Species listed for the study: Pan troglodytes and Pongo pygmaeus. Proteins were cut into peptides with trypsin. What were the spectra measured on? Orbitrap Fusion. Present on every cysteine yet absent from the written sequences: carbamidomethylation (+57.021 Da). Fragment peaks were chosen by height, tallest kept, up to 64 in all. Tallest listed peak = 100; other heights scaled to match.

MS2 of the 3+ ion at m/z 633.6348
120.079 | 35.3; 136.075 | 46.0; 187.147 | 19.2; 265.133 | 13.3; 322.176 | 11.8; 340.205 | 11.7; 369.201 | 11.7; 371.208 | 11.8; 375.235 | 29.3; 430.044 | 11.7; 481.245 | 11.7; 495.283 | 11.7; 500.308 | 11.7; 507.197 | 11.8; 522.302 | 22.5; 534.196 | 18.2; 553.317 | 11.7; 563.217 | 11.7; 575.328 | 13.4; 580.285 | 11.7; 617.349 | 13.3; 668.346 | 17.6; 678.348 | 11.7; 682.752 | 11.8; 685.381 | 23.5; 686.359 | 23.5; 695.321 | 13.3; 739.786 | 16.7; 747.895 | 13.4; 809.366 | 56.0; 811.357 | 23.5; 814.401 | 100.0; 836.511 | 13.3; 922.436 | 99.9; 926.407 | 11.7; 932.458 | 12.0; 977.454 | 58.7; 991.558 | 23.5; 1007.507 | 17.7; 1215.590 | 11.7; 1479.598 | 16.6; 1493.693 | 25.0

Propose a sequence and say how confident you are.
HPPTFDNLYEYFISR - secure

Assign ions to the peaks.
m/z 375.24: y3
m/z 522.30: y4
m/z 814.40: y6
m/z 977.45: y7
m/z 580.29: b5
m/z 695.32: b6
m/z 809.37: b7
m/z 922.44: b8
m/z 668.35: y5-NH3
m/z 120.08: imm F
m/z 136.08: imm Y

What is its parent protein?
DNAH8 isoform 1 (CK820_G0007136, A0A2J8NZF7, Pan troglodytes), residues 3144 to 3158; it is shared, with other genes numbering 1.

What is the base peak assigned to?
m/z 814.401: y6, the last 6 residues (EYFISR), charge 1+.

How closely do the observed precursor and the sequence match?
The deviation from the calculated m/z of 633.6406 is -9.1 ppm.

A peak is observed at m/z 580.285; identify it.
The peak at m/z 580.285 comes from b5, that is, the first 5 residues (HPPTF), charge 1+.